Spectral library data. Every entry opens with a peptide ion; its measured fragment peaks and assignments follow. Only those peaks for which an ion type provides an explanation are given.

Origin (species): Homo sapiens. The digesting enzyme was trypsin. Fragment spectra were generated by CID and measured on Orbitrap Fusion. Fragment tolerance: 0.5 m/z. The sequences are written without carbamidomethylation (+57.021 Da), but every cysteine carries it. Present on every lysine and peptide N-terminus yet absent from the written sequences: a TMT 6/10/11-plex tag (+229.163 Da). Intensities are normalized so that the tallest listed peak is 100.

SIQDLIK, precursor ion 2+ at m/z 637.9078
> 289.21 = 5 (a1)
> 317.23 = 14 (b1)
> 376.33 = 43 (y1)
> 377.24 = 5 (y1 isotope)
> 402.33 = 6 (a2)
> 430.30 = 10 (b2)
> 489.40 = 19 (y2)
> 530.36 = 3 (a3)
> 558.32 = 17 (b3)
> 559.41 = 4 (b3 isotope)
> 584.37 = 3 (y3-H2O)
> 602.40 = 100 (y3)
> 603.56 = 16 (y3 isotope)
> 629.08 = 40 (precursor-H2O^2)
> 673.35 = 95 (b4)
> 674.43 = 14 (b4 isotope)
> 717.39 = 20 (y4)
> 718.38 = 5 (y4 isotope)
> 768.32 = 6 (b5-H2O)
> 786.33 = 22 (b5)
> 787.45 = 4 (b5 isotope)
> 828.38 = 6 (y5-NH3)
> 845.37 = 22 (y5)
> 899.28 = 29 (b6)
> 900.48 = 6 (b6 isotope)
> 958.42 = 13 (y6)
Estimated confidence: 99%

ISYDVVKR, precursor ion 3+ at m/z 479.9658
> 175.15 = 3 (y1)
> 365.89 = 100 (y4^2)
> 515.34 = 4 (y2-NH3)
> 548.48 = 7 (y7^2)
> 632.68 = 16 (b7^2)
> 708.30 = 38 (b4)
> 709.42 = 7 (b4 isotope)
> 807.32 = 2 (b5)
Estimated confidence: 99%

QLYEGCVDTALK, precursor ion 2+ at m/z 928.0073
> 358.19 = 24 (b1)
> 376.29 = 27 (y1)
> 471.29 = 25 (b2)
> 489.38 = 19 (y2)
> 560.38 = 11 (y3)
> 634.31 = 22 (b3)
> 661.46 = 100 (y4)
> 763.25 = 42 (b4)
> 764.26 = 15 (b4 isotope)
> 776.32 = 22 (y5)
> 875.41 = 25 (y6)
> 919.18 = 52 (precursor-H2O^2)
> 1092.53 = 51 (y8)
> 1194.25 = 78 (b8)
> 1195.28 = 19 (b8 isotope)
> 1221.71 = 29 (y9)
> 1384.58 = 32 (y10)
> 1479.69 = 25 (b11)
> 1497.74 = 33 (y11)
Estimated confidence: 99%

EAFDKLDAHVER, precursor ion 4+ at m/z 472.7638
> 175.10 = 2 (y1)
> 270.67 = 11 (y4^2)
> 304.20 = 4 (y2)
> 306.31 = 47 (y5^2)
> 359.17 = 7 (b1)
> 399.78 = 9 (y8^3)
> 403.25 = 16 (y3)
> 404.23 = 4 (y3 isotope)
> 430.32 = 3 (b2)
> 525.74 = 13 (b5^2)
> 540.18 = 3 (y4)
> 639.73 = 100 (b7^2)
> 675.24 = 18 (b8^2)
> 692.24 = 4 (b4)
> 693.35 = 1 (b4 isotope)
Estimated confidence: 99%